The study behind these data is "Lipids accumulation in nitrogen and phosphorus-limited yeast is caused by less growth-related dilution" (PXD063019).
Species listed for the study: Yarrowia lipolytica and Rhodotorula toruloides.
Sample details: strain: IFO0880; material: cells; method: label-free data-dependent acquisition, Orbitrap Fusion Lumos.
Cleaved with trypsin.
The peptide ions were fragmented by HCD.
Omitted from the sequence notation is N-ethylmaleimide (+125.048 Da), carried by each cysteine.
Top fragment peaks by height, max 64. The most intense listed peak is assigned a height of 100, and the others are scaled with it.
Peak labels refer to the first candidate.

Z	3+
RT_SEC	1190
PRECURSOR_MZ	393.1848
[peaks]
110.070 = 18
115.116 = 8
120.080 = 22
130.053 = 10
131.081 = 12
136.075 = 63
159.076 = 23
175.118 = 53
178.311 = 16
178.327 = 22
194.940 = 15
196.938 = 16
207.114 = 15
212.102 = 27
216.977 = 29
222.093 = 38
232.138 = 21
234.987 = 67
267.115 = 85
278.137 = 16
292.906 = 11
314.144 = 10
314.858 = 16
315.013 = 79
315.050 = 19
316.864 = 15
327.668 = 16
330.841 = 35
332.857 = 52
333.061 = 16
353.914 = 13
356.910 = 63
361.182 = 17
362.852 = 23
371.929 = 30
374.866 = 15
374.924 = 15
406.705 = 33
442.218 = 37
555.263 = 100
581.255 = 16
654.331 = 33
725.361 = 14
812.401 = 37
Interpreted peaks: 175.12 y1 +R | 232.14 y2 +G | 361.18 y3 +E | 555.26 y5 +GH | 278.14 y5++ | 654.33 y6 +V | 327.67 y6++ | 725.36 y7 +A | 812.40 y8 +S | 406.71 y8++ | 442.22 y9++ +A | 267.12 a2 | 131.08 internal-AS-CO | 159.08 internal-AS | 110.07 imm H | 136.08 imm Y
Possible peptides:
1. MYASAVGHEGR (99%)
Molecular formula: C49H76N16O16S; Error: -1.7 ppm; Explained intensity: 45%; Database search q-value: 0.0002